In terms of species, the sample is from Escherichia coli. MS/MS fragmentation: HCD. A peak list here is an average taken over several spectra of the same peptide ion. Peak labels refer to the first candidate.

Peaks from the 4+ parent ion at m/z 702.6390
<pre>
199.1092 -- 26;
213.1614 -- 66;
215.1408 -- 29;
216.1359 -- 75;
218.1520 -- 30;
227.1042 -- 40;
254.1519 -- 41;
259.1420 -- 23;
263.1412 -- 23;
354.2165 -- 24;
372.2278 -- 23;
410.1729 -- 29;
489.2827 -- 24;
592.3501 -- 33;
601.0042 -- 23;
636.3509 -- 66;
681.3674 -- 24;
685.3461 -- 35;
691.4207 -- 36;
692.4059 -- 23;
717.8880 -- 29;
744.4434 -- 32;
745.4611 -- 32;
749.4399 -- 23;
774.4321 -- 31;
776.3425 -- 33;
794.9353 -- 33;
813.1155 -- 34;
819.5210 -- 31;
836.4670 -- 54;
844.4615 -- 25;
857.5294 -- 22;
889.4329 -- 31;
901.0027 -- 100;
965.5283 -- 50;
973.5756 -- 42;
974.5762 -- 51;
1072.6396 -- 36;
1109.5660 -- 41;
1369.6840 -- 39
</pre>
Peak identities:
- 218.1520: y2+ +AK
- 592.3501: y5+ +FQV
- 691.4207: y6+ +V
- 819.5210: y7+ +K
- 717.8880: y13++
- 774.4321: y14++ +I
- 901.0027: y17++ +PGV
- 601.0042: y17+++
- 813.1155: y22+++
- 254.1519: PGV internal
- 410.1729: FDF internal
Hits:
1. [Acetyl]-SKIFDFVKPGVITGDDVQKVFQVAK 0.60
2. SKIFDFVK[Acetyl]PGVITGDDVQKVFQVAK 0.25
3. other 0.15
These differ only in where the modification sits.
Protein: Fructose-bisphosphate aldolase class 2 (fbaA, P0AB71)
Location: 2-26
Protein's organism: Escherichia coli